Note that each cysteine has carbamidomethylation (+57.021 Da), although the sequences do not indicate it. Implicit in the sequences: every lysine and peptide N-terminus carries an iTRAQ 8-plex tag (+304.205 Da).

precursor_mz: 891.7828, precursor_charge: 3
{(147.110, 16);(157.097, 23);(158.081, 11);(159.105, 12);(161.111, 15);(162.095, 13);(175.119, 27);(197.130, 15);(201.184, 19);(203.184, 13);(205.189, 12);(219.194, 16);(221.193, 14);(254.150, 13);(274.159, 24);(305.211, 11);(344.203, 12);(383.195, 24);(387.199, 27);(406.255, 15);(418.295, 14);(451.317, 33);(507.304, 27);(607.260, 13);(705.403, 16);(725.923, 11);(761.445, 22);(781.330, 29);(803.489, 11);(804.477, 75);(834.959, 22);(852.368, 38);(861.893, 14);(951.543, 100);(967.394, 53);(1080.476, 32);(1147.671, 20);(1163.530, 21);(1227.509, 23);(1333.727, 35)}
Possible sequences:
1) TTPTVFPVGEIM[Oxidation]LDASSSDTER	firm
Mods: oxidation on M12
Elemental formula: C107[13C]7H185N28[15N]O42S
Calculated mass: 2672.3158 Da
Error: +4.0 ppm
Intensity explained: 64%
Source protein: Uncharacterized protein (PTTT1_LOCUS36682, A0A8J9X4S2)
Location: 148-169
Annotation: 157.097: VG internal, 175.119: y1, 197.130: PV internal, 254.150: PVG internal, 305.211: tag ion, 387.199: y3-18, 406.255: b1, 507.304: b2, 607.260: y5, 705.403: b4, 781.330: y7, 804.477: b5, 852.368: y8, 861.893: y16^2, 951.543: b6, 967.394: y9, 1080.476: y10, 1147.671: b8, 1227.509: y11, 1333.727: b10

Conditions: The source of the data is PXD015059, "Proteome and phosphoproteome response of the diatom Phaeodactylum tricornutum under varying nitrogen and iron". The sample was prepared from Phaeodactylum tricornutum. Sample conditions: material: cells. The proteins had been digested by trypsin. Acquired on LTQ Orbitrap Velos.